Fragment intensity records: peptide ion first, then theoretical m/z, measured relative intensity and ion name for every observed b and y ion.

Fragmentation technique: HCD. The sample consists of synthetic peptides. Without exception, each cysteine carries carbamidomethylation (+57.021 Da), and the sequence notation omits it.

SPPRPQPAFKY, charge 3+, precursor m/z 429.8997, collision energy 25
182.081: 8 [y1]
185.092: 12 [b2]
310.176: 4 [y2]
313.171: 2 [y5(2+)]
457.245: 2 [y3]
503.777: 1 [y8(2+)]
552.303: 100 [y9(2+)]
600.830: 5 [y10(2+)]
625.334: 4 [y5]
663.357: 2 [b6]
850.446: 2 [y7]
978.516: 1 [b9]

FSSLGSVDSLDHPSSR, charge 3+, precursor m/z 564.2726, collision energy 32
175.119: 17 [y1]
235.108: 21 [b2]
322.140: 6 [b3]
446.236: 64 [y4]
449.723: 18 [y8(2+)]
507.236: 22 [y9(2+)]
556.770: 23 [y10(2+)]
583.295: 43 [y5]
600.286: 29 [y11(2+)]
628.797: 100 [y12(2+)]
685.339: 28 [y13(2+)]
698.322: 17 [y6]
728.855: 21 [y14(2+)]
772.371: 20 [y15(2+)]
811.406: 16 [y7]
898.438: 19 [y8]
1013.465: 24 [y9]
1256.587: 8 [y12]

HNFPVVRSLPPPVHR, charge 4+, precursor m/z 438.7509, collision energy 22
156.593: 1 [y2(2+)]
175.119: 1 [y1]
248.619: 1 [b4(2+)]
252.109: 1 [b2]
254.653: 2 [y4(2+)]
298.153: 1 [b5(2+)]
303.180: 2 [y5(2+)]
312.178: 8 [y2]
350.866: 7 [b9(3+)]
351.706: 3 [y6(2+)]
383.217: 10 [b10(3+)]
399.178: 1 [b3]
411.246: 10 [y3]
415.568: 2 [b11(3+)]
447.919: 1 [b12(3+)]
451.942: 1 [y12(3+)]
469.254: 3 [b8(2+)]
500.965: 1 [y13(3+)]
508.299: 47 [y4]
525.796: 100 [b9(2+)]
574.322: 9 [b10(2+)]
579.349: 1 [y10(2+)]
605.352: 9 [y5]
622.849: 1 [b11(2+)]
677.409: 3 [y12(2+)]
720.909: 1 [b13(2+)]

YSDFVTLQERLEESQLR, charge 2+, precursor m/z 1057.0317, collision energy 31
175.119: 14 [y1]
251.103: 1 [b2]
288.203: 2 [y2]
366.130: 8 [b3]
416.262: 1 [y3]
503.294: 19 [y4]
513.198: 5 [b4]
515.786: 8 [y8(2+)]
580.307: 1 [y9(2+)]
612.266: 3 [b5]
632.336: 13 [y5]
644.336: 3 [y10(2+)]
700.878: 3 [y11(2+)]
713.314: 1 [b6]
751.402: 2 [y12(2+)]
761.379: 3 [y6]
874.463: 100 [y7]
874.471: 100 [y14(2+)]
931.984: 7 [y15(2+)]
954.457: 1 [b8]
1030.564: 5 [y8]
1083.499: 1 [b9]
1239.600: 3 [b10]
1352.684: 1 [b11]
1481.727: 5 [b12]
1610.770: 6 [b13]

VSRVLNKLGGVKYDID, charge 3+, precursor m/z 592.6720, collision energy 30
134.045: 30 [y1]
187.108: 3 [b2]
247.129: 18 [y2]
335.206: 1 [b6(2+)]
343.209: 8 [b3]
399.253: 25 [b7(2+)]
455.795: 100 [b8(2+)]
484.306: 16 [b9(2+)]
490.258: 2 [y9(2+)]
512.817: 3 [b10(2+)]
525.219: 2 [y4]
554.306: 8 [y10(2+)]
555.361: 20 [b5]
562.351: 10 [b11(2+)]
626.398: 21 [b12(2+)]
653.314: 12 [y5]
669.404: 44 [b6]
707.930: 12 [b13(2+)]
752.383: 3 [y6]
765.444: 84 [b14(2+)]
797.499: 52 [b7]
809.404: 9 [y7]
821.986: 19 [b15(2+)]
838.970: 2 [y15(2+)]
866.425: 68 [y8]
979.509: 16 [y9]
1123.695: 1 [b11]

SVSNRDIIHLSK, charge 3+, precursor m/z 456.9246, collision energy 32
147.113: 11 [y1]
187.108: 14 [b2]
234.145: 20 [y2]
242.648: 5 [y4(2+)]
299.190: 2 [y5(2+)]
347.229: 15 [y3]
484.288: 15 [y4]
511.773: 3 [b9(2+)]
548.317: 4 [y9(2+)]
568.315: 2 [b10(2+)]
591.833: 100 [y10(2+)]
597.372: 4 [y5]
641.367: 9 [y11(2+)]
659.311: 9 [b6]
772.395: 6 [b7]
825.483: 1 [y7]
885.479: 5 [b8]

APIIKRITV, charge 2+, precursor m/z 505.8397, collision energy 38
118.086: 2 [y1]
169.097: 32 [b2]
219.134: 3 [y2]
282.181: 10 [b3]
340.234: 1 [b6(2+)]
365.253: 4 [y6(2+)]
395.265: 1 [b4]
421.795: 5 [y7(2+)]
447.300: 2 [b8(2+)]
470.321: 30 [y8(2+)]
488.319: 10 [y4]
616.414: 42 [y5]
679.461: 2 [b6]
729.498: 100 [y6]
842.582: 60 [y7]
939.635: 11 [y8]

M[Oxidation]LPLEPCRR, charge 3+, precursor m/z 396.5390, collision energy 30
175.119: 7 [y1]
261.127: 3 [b2]
294.655: 21 [y4(2+)]
331.220: 1 [y2]
359.177: 4 [y5(2+)]
415.719: 10 [y6(2+)]
464.245: 100 [y7(2+)]
491.251: 1 [y3]
520.787: 5 [y8(2+)]
588.303: 5 [y4]
717.346: 2 [y5]
830.430: 1 [y6]

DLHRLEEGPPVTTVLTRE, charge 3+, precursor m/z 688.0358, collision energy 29
148.060: 14 [y1]
229.118: 9 [b2]
261.643: 1 [b4(2+)]
304.162: 4 [y2]
309.184: 1 [y5(2+)]
366.177: 5 [b3]
382.706: 8 [b6(2+)]
405.209: 10 [y3]
447.227: 5 [b7(2+)]
475.738: 45 [b8(2+)]
508.293: 7 [y9(2+)]
518.293: 32 [y4]
522.278: 6 [b4]
524.265: 100 [b9(2+)]
556.819: 38 [y10(2+)]
572.791: 33 [b10(2+)]
585.330: 2 [y11(2+)]
617.362: 24 [y5]
622.325: 27 [b11(2+)]
635.362: 5 [b5]
672.849: 9 [b12(2+)]
714.372: 7 [y13(2+)]
718.409: 36 [y6]
723.373: 4 [b13(2+)]
764.405: 8 [b6]
819.457: 75 [y7]
848.965: 6 [y15(2+)]
893.448: 14 [b7]
917.495: 8 [y16(2+)]
918.525: 16 [y8]
950.469: 52 [b8]
1015.578: 51 [y9]
1047.522: 3 [b9]
1112.631: 2 [y10]
1169.652: 2 [y11]
1243.643: 3 [b11]

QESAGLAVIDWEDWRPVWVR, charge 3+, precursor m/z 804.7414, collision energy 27
175.119: 3 [y1]
258.108: 20 [b2]
345.140: 5 [b3]
499.788: 30 [y7(2+)]
714.862: 23 [y10(2+)]
772.376: 24 [y11(2+)]
828.918: 53 [y12(2+)]
878.452: 49 [y13(2+)]
913.970: 100 [y14(2+)]
970.513: 16 [y15(2+)]
998.568: 8 [y7]
999.023: 43 [y16(2+)]
1034.542: 12 [y17(2+)]
1078.058: 63 [y18(2+)]
1142.579: 4 [y19(2+)]

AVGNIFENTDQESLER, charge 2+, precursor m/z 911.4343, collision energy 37
171.113: 62 [b2]
175.119: 50 [y1]
228.134: 23 [b3]
304.162: 12 [y2]
342.177: 38 [b4]
417.246: 10 [y3]
455.261: 14 [b5]
504.278: 43 [y4]
633.320: 14 [y5]
761.379: 84 [y6]
876.406: 26 [y7]
977.453: 28 [y8]
1091.496: 60 [y9]
1220.539: 56 [y10]
1367.607: 100 [y11]
1480.691: 13 [y12]
1594.734: 2 [y13]
1651.756: 6 [y14]